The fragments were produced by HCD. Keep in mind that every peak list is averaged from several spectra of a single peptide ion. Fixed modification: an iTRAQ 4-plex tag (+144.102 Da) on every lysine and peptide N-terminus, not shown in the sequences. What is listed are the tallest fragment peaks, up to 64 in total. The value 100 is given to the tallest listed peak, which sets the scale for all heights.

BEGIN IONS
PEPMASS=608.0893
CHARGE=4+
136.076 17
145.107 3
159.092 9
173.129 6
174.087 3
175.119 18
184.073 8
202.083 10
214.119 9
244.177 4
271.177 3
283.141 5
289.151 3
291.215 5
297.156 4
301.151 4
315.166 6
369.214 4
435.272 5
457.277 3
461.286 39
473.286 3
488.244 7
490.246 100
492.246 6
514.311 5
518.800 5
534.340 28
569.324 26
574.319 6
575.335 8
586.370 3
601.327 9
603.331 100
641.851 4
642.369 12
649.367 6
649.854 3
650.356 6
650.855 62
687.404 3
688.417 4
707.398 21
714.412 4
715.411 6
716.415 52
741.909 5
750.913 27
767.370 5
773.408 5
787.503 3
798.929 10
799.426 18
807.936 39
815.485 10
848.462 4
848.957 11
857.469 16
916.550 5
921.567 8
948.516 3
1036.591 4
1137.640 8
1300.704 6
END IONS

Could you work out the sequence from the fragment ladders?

The precursor is at m/z 608.0893, its charge is 4+, and its neutral mass is 2428.328 Da.

From a start of water plus a proton (19.018), the y ions read from the C-terminal end:
y1 175.119: +156.101 = R
y3 435.272: +260.153 = a gap consistent with F + L/I
y4 534.340: +99.068 = V
y5 649.367: +115.027 = D
y6 921.567: +272.200 = K(+144.10)
y7 1036.591: +115.024 = D
y8 1137.640: +101.049 = T
y9 1300.704: +163.064 = Y
Taking the last y ion from MH+ leaves 1128.63 = residues not identified by this step

b series | from N-terminus | start H+ (1.007):
b1 244.177: +243.170 = V with the terminal +144.10
b3 490.246: +246.069 = a gap consistent with D + M
b4 603.331: +113.085 = L/I
b5 716.415: +113.084 = L/I
b6 815.485: +99.070 = V

Across the two ladders, b 815.485 to the complement of y 1300.704: 314.15 = a gap consistent with Q + W

Together the steps give V<gap 246.069>LLV<gap 314.15>YTDKDV<gap 260.153>R, with each open stretch written as its mass. Mass does not tell L from I, so L stands for either.

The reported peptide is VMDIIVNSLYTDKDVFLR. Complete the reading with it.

246.069 Da is MD, whose residues add up to 246.067.
314.15 Da is NSL, whose residues add up to 314.159.
260.153 Da is FL, whose residues add up to 260.152.
Peptide mass: 2428.328 Da (calculated).

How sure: very strong, 99%
Annotated peaks: [(136.076, "imm Y"), (145.107, "tag ion"), (174.087, "int NS-CO"), (175.119, "y1"), (184.073, "int NS-H2O"), (202.083, "int NS"), (214.119, "int VN"), (244.177, "b1"), (271.177, "y2-NH3"), (283.141, "int VNS-H2O"), (297.156, "int NSL-H2O"), (301.151, "int VNS"), (315.166, "int NSL"), (435.272, "y3"), (461.286, "y6++"), (490.246, "b3"), (518.800, "y7++"), (534.340, "y4"), (569.324, "y8++"), (575.335, "a4"), (603.331, "b4"), (641.851, "y9-H2O++"), (649.367, "y5"), (650.855, "y9++"), (688.417, "a5"), (707.398, "y10++"), (716.415, "b5"), (741.909, "y11-H2O++"), (750.913, "y11++"), (798.929, "y12-H2O++"), (799.426, "y12-NH3++"), (807.936, "y12++"), (815.485, "b6"), (848.462, "y13-H2O++"), (848.957, "y13-NH3++"), (857.469, "y13++"), (921.567, "y6"), (948.516, "b14++"), (1036.591, "y7"), (1137.640, "y8"), (1300.704, "y9")]